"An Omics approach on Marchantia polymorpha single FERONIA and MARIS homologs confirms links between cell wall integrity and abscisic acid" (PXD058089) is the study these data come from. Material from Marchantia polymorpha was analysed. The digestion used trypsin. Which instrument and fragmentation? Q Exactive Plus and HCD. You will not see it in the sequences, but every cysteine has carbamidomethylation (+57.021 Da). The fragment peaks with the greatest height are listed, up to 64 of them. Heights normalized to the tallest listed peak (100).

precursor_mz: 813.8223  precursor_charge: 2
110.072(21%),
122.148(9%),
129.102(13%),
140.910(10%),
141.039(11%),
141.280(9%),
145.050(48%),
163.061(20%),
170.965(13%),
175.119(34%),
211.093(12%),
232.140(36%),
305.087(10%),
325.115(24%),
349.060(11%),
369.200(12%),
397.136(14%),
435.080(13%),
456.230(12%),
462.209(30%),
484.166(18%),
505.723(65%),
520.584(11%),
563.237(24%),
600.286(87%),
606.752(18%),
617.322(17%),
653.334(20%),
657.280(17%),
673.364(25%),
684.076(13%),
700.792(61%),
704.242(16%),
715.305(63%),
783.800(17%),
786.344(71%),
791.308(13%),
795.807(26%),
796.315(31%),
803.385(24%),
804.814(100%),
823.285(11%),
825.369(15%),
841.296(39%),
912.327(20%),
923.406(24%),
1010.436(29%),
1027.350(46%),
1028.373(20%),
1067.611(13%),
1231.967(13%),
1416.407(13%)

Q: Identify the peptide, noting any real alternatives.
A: (-17.03)-QDSTSDSHADGSSHGR
Confidence: 99%

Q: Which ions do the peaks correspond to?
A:
* 804.814 = prec-H2O(2+)
* 600.286 = y_6
* 786.344 = y_8
* 505.723 = y_10(2+)
* 715.305 = y_7
* 700.792 = y_14(2+)
* 1027.350 = b_10
* 841.296 = b_8
* 232.140 = y_2
* 175.119 = y_1
* 462.209 = y_9(2+)
* 1010.436 = y_10
* 563.237 = y_11(2+)
* 923.406 = y_9
* 110.072 = immonium H
* 912.327 = b_9
* 606.752 = y_12(2+)
* 484.166 = b_5-H2O
* 657.280 = y_13(2+)
* 704.242 = b_7
* 397.136 = b_4-H2O
* 456.230 = y_4
* 369.200 = y_3
* 823.285 = b_8-H2O

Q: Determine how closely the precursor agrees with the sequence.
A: Theory gives m/z 813.8224; the error is then -0.1 ppm.

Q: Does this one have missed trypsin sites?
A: None present.

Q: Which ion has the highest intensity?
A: The peak at m/z 804.814 is the ion prec-H2O(2+), which here means the whole peptide after loss of water.